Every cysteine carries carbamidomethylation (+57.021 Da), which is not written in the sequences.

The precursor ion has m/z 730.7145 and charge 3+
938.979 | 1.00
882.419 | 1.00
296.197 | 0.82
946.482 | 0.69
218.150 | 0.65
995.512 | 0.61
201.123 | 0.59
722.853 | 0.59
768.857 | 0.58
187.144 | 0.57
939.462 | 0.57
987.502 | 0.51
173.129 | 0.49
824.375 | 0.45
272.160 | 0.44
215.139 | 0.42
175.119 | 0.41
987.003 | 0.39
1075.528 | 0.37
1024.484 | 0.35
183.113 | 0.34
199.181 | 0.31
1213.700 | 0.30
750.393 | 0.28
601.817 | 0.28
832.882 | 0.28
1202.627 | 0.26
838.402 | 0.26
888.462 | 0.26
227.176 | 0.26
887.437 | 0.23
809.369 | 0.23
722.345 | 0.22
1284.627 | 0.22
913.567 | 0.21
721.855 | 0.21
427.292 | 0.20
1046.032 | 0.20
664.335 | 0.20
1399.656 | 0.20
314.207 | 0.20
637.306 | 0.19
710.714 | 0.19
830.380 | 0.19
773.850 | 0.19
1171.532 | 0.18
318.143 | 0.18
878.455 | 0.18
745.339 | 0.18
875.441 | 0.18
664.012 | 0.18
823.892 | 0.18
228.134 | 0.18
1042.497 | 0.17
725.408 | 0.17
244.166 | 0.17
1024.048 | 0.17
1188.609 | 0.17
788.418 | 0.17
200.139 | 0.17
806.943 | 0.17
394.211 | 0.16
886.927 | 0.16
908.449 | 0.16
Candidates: {"VTLIVQHDLEEYNRFDAK": 0.99}
Calculated mass: 2189.1117 Da
Error: +4.6 ppm
Explained intensity: 57%
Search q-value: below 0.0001
Observed mass: 2189.122 Da
Order taken from the database: E11-Y12, N13-D16, A17-K18
Explained peaks: y15^2 (938.979); y14^2 (882.419); b3-H2O (296.197); y2 (218.150); y16^2 (995.512); b2 (201.123); y12^2 (768.857); int(TL-CO) (187.144); b16^2 iso1 (987.502); a2 (173.129); y13-NH3^2 (824.375); int(TL) (215.139); b16^2 (987.003); y8-H2O (1024.484); b2-H2O (183.113); int(LI-CO) (199.181); y6 (750.393); y13^2 (832.882); int(LI) (227.176); y10 (1284.627); b4 (427.292); y17^2 (1046.032); y11 (1399.656); b3 (314.207); y9 (1171.532); y13-H2O^2 (823.892); int(VQ) (228.134); y8 (1042.497); y2-H2O (200.139)

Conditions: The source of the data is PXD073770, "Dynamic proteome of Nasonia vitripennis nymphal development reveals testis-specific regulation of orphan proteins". The sample derives from Nasonia vitripennis. The protein sample was treated with trypsin for digestion. Tandem mass spectra were obtained on Q Exactive HF.